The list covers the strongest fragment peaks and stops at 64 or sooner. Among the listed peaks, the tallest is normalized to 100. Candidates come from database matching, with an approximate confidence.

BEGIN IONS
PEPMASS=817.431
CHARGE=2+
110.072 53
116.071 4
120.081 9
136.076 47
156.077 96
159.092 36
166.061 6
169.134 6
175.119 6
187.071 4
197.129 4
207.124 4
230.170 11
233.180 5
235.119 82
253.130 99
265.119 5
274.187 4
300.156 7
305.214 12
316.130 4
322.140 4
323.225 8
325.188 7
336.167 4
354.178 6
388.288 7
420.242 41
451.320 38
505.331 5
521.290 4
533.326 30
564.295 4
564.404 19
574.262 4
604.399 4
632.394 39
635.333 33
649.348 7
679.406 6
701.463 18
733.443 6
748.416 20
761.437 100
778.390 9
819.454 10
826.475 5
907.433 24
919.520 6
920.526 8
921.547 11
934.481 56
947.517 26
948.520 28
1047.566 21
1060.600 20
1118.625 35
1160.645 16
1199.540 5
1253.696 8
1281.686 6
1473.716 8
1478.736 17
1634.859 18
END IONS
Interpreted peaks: y1 +H at 156.077, y2 +P at 253.130, y3 +T at 354.178, y5 +GY at 574.262, b1 +[TMTpro]-D at 420.242, b2 +I at 533.326, b3 +V at 632.394, b4 +E at 761.437, b5 +W at 947.517, b6 +L at 1060.600, y2-H2O at 235.119, y3-H2O at 336.167, a2 at 505.331, a3 at 604.399, a4 at 733.443, a5 at 919.520, internal YT at 265.119, internal EW at 316.130, internal GYT at 322.140, imm. H at 110.072, imm. Y at 136.076, imm. W at 159.092, tag ion at 305.214, b5 M+1 at 948.520
Match: [TMTpro]-DIVEWLGYTPH (secure)
Modified residues: a TMTpro tag on the N-terminus; Chemical formula: C71[13C]7H113N15[15N]2O21; Theoretical neutral mass: 1632.8472 Da; Matched intensity: 60%; Backbone bonds with an ion: 9 of 10; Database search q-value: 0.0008; Organism: Python bivittatus; Measured neutral mass: 1632.847 Da; Order not shown by the fragments: G7-Y8

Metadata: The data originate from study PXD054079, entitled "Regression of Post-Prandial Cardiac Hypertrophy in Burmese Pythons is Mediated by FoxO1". Sample source (organism): Python bivittatus. Sample details: material: heart ventricle tissue; mixed: pooled feeding timepoints (TMT multiplex). Digestion of the proteins employed trypsin. Measurements were performed with Q Exactive HF-X as the instrument. Fragments with a clear isotope pattern were recalculated as singly charged ions.